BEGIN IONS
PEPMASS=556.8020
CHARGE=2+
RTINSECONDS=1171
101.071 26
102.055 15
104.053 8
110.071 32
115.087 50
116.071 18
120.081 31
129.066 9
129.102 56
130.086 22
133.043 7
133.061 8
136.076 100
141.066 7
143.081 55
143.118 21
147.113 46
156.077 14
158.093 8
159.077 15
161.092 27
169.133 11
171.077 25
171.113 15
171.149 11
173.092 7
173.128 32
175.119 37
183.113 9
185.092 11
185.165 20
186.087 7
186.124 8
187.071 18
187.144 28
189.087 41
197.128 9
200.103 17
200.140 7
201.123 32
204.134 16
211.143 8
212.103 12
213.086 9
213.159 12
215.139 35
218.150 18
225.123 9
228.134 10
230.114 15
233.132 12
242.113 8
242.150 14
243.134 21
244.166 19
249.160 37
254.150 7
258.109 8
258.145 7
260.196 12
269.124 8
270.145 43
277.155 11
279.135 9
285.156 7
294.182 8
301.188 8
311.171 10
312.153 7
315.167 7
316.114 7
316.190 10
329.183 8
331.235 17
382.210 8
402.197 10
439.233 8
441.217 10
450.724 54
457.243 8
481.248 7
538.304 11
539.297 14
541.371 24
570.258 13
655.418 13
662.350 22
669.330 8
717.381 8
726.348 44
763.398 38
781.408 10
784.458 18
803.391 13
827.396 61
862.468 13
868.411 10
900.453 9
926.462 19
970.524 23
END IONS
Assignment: AAGEENPLLAK
ID confidence: 0.99
PTMs: none
Chemical formula: C48H81N13O17
Theoretical neutral mass: 1111.5873 Da
Bonds covered: 8 of 10
Assigned peaks: 102.06 -> E immonium, 115.09 -> a2, 129.10 -> y1-H2O, 130.09 -> y1-NH3, 143.08 -> b2, 147.11 -> y1, 200.10 -> b3, 200.14 -> y2-H2O, 201.12 -> y2-NH3, 218.15 -> y2, 331.24 -> y3, 541.37 -> y5, 655.42 -> y6, 784.46 -> y7, 970.52 -> y9

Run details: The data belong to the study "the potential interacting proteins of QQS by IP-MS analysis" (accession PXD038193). The biological material was derived from Arabidopsis thaliana. The sample: material: anthers; time: flower stage 12-15; genotype: QQS overexpression (35S:QQS-Flag); extract: anti-FLAG immunoprecipitation. Digestion: trypsin. The spectra come from LTQ, and fragmentation was by HCD.